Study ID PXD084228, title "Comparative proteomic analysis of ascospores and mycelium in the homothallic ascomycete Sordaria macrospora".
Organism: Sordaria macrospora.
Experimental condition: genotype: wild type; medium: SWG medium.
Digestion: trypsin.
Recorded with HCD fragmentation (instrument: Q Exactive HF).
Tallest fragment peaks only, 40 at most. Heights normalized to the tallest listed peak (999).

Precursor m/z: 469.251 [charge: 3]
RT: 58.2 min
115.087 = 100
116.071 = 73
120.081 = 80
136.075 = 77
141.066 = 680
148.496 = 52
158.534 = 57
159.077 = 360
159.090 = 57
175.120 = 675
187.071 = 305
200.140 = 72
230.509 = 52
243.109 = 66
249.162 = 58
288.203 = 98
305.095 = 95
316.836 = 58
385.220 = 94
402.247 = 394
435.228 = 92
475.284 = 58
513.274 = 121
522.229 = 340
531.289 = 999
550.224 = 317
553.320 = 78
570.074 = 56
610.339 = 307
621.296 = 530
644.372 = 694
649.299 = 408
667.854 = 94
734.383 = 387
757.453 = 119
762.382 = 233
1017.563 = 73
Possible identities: unassigned